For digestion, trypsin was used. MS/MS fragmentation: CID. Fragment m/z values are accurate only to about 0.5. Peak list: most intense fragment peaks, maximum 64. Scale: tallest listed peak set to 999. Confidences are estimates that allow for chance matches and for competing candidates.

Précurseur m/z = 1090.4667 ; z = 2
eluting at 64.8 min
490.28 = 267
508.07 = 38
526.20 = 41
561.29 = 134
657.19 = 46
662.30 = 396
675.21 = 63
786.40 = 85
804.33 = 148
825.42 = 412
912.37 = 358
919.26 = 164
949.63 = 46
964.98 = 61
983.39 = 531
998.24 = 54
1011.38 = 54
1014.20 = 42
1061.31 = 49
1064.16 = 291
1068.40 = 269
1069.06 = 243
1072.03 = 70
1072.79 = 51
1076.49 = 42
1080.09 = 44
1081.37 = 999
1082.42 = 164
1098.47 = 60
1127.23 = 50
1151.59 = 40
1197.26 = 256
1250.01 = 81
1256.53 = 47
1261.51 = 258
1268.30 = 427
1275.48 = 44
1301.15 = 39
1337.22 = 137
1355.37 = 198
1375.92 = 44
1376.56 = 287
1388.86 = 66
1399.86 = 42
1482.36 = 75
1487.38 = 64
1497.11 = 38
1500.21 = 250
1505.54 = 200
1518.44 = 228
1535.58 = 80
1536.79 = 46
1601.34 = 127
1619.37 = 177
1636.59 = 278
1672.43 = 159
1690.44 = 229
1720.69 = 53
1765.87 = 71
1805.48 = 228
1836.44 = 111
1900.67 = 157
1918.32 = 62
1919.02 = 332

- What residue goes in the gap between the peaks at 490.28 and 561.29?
  The step is 71.01; alanine (A) has residue mass 71.04 and matches it.

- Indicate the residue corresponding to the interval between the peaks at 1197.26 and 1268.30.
  The gap comes to 71.04. The residue that fits is alanine (A), residue mass 71.04.

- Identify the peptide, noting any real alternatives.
  TIEAEMEDYDASYTADIDK (prob. 0.99)

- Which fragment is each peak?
  490.28: y4, 561.29: y5, 662.30: y6, 825.42: y7, 912.37: y8, 983.39: y9, 1098.47: y10, 1261.51: y11, 1376.56: y12, 1505.54: y13, 1636.59: y14, 1836.44: y16, 675.21: b6, 804.33: b7, 919.26: b8, 1197.26: b10, 1268.30: b11, 1355.37: b12, 1518.44: b13, 1690.44: b15, 1805.48: b16, 526.20: b5-H2O, 657.19: b6-H2O, 786.40: b7-H2O, 1064.16: b9-H2O, 1672.43: b15-H2O, 1900.67: b17-H2O, 1081.37: precursor-H2O 2+

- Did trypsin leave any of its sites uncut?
  Missed sites: 0.